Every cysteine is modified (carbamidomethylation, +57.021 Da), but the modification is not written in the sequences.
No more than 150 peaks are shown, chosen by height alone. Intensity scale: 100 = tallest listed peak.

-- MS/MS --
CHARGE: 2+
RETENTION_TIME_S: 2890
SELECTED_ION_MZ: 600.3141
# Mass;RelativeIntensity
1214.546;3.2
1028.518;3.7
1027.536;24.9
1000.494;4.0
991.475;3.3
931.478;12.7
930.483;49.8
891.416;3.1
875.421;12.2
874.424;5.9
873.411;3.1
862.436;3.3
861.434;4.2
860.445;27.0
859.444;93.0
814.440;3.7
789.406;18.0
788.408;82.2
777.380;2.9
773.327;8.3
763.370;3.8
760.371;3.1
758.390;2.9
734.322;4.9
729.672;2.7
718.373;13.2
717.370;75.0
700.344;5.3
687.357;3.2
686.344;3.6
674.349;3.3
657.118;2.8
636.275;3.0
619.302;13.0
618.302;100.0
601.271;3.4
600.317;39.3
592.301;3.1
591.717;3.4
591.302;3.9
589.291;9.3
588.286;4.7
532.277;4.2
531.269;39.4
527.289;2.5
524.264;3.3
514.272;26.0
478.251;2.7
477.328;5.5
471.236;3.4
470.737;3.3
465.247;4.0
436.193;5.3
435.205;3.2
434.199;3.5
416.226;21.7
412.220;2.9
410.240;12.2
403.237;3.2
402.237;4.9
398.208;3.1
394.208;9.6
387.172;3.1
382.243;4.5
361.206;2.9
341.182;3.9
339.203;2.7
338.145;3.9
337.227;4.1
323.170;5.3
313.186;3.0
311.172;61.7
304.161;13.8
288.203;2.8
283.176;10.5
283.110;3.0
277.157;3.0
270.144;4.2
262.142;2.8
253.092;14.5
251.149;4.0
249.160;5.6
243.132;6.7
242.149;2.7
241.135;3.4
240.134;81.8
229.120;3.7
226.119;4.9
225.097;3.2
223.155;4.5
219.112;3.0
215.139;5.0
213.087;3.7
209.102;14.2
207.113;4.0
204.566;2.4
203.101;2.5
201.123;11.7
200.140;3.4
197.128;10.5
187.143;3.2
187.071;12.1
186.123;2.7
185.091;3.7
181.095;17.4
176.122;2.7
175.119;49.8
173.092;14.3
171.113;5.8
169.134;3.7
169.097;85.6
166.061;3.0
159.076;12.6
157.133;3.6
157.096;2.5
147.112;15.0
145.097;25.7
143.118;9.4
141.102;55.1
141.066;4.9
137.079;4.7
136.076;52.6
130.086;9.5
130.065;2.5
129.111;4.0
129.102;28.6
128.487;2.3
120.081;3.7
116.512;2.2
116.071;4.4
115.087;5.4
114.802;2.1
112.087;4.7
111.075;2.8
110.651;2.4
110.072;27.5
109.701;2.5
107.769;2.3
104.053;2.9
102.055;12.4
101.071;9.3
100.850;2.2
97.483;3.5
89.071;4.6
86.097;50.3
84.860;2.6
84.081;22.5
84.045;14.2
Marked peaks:
175.119	y(1) +R
531.269	y(4) +PMQ
618.302	y(5) +S
717.370	y(6) +V
788.408	y(7) +A
859.444	y(8) +A
930.483	y(9) +A
1027.536	y(10) +P
514.272	y(10)(2+)
173.092	b(2) +TA
270.144	b(3) +P
341.182	b(4) +A
412.220	b(5) +A
700.344	y(6)-17
323.170	b(4)-18
394.208	b(5)-18
465.247	b(6)-18
145.097	a(2)
242.149	a(3)
313.186	a(4)
591.302	parent-18(2+)
600.317	parent(2+)
240.134	internal APA
311.172	internal APAA
410.240	internal PAAAV
84.045	Imm-Q-17
101.071	Imm-Q
104.053	Imm-M
112.087	Imm-R-17
176.122	y(1)+i
241.135	internal APA+i
532.277	y(4)+i
619.302	y(5)+i
718.373	y(6)+i
789.406	y(7)+i
860.445	y(8)+i
Proposed peptide: TAPAAAVSPMQR (0.99)
Mods: none
Elemental formula: C50H86N16O16S
Calculated monoisotopic mass: 1198.6128 Da
Mass error: +0.7 ppm
Explained intensity: 52%
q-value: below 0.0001
Observed mass: 1198.614 Da
Residues whose order the peaks leave open: T1-A2, P9-Q11

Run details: Organism of origin: Mus musculus. The study asks how Anks3 mediates cilia-dependent polycystin signaling in the kidney. Anks3 was immunoprecipitated from primary kidney cell cultures of an inducible Pkd1 conditional mouse line, with (Pkd1 knockout) or without (wild type) in vitro doxycycline induction, three mice each. The Anks3 interactors and phosphorylation changes were compared by label-free proteomics. Protein cleavage by trypsin. Measurements were performed with Q Exactive Plus as the instrument.